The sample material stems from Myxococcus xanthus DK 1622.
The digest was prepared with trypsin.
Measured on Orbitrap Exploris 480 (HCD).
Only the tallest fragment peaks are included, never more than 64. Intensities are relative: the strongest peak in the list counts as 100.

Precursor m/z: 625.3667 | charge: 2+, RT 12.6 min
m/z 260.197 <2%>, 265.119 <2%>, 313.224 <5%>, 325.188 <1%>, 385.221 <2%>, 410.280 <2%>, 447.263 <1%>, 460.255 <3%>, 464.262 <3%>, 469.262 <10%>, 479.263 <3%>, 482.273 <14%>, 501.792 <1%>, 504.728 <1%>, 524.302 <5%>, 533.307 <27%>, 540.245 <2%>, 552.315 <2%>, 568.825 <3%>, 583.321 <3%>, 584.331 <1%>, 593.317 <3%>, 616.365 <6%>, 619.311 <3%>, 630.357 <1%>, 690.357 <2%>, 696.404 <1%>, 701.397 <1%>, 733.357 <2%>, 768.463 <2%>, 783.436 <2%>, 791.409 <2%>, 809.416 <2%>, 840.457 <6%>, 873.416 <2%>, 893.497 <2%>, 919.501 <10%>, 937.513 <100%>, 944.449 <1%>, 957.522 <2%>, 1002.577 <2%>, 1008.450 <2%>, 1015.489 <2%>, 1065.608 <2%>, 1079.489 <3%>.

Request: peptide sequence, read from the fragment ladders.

Precursor m/z 625.3667, charge 2+, neutral mass 1248.719 Da.

Take water plus a proton (19.018) as the start and read the y series from the C-terminus:
y ion 385.221: +366.203 = a gap (residues unknown)
y ion 482.273: +97.052 = P
y ion 583.321: +101.048 = T
y ion 696.404: +113.083 = L/I
y ion 783.436: +87.032 = S
y ion 840.457: +57.021 = G
y ion 937.513: +97.056 = P
y ion 1065.608: +128.095 = K
Between the last y ion and the whole peptide (MH+): 184.12 = a gap that may be A + L/I (this step gives no order)

b series, read from the N-terminus, starting from a proton (1.007):
b ion 313.224: +312.217 = a mass that would fit R + R
b ion 410.280: +97.056 = P
b ion 768.463: +358.183 = a gap (residues unknown)
b ion 1002.577: +234.114 = a gap that may be A + Y, or F + S, or H + P (this step gives no order)
Beyond the last b ion, up to the whole peptide (MH+, less water): 229.14 = a gap that may be K + T (this step gives no order)

b 1002.577 plus y 385.221 differs from the neutral mass plus two protons by 137.06 = H

So far the sequence reads <184.12>KPGSLTPH<229.14>, with masses in place of the unread parts. Leu and Ile weigh the same, so both are written L.

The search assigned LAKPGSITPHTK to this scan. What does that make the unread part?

LA weighs 184.121, for the gap of 184.12.
TK weighs 229.143, for the gap of 229.14.
The peptide's calculated mass is 1248.719 Da.

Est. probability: 99%
Peak identities: {"385.221": "y3+ +HTK", "482.273": "y4+ +P", "583.321": "y5+ +T", "696.404": "y6+ +I", "783.436": "y7+ +S", "840.457": "y8+ +G", "937.513": "y9+ +P", "469.262": "y9++", "1065.608": "y10+ +K", "533.307": "y10++", "568.825": "y11++ +A", "313.224": "b3+ +LAK", "410.280": "b4+ +P", "768.463": "b8+", "1002.577": "b10+ +PH", "501.792": "b10++", "552.315": "b11++ +T", "464.262": "y4-H2O+", "919.501": "y9-H2O+", "460.255": "y9-H2O++", "524.302": "y10-H2O++", "616.365": "prec-H2O++"}